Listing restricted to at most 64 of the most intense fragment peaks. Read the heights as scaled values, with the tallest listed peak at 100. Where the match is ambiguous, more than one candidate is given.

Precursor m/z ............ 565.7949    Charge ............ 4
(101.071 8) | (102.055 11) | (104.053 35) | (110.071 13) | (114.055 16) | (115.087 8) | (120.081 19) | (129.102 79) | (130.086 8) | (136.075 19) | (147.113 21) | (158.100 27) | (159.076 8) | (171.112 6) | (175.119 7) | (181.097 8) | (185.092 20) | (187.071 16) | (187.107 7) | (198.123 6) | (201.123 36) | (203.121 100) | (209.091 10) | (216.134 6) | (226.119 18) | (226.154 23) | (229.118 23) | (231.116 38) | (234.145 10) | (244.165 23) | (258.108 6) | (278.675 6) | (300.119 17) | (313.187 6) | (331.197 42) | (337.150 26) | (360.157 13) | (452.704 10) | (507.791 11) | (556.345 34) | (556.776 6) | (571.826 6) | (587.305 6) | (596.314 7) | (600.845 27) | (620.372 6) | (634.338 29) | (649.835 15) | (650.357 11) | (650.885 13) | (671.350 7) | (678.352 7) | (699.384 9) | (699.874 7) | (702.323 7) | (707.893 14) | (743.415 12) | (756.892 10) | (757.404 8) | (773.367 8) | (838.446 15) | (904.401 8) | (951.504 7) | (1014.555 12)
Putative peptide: MVEPQYQELKSEEIPKPSK (0.99)
Modifications: none | Elemental formula: C100H162N24O33S | Precursor mass error: +2.1 ppm | Intensity explained: 46% | Backbone bonds with an ion: 8 of 18 | Protein match: Pirin (PIR, O00625) | Protein's organism: Homo sapiens
Marked peaks: {"147.113": "y1", "234.145": "y2", "331.197": "y3", "556.345": "y5", "278.675": "y5 2+", "571.826": "y10 2+", "838.446": "y14 2+", "634.338": "y16 3+", "231.116": "b2", "360.157": "b3", "129.102": "y1-H2O", "130.086": "y1-NH3", "216.134": "y2-H2O", "313.187": "y3-H2O", "203.121": "a2", "101.071": "Q immonium", "102.055": "E immonium", "104.053": "M immonium", "136.075": "Y immonium"}

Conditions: Sample species: Homo sapiens. Sample details: strain: primary erythroid progenitor (CFU-E) cells; material: whole cell lysate; clinical group: healthy donor; treatment: unstimulated, growth factor deprived; method: label-free LC-MS/MS, Q Exactive. The protease here was trypsin. Peptide fragmentation: HCD.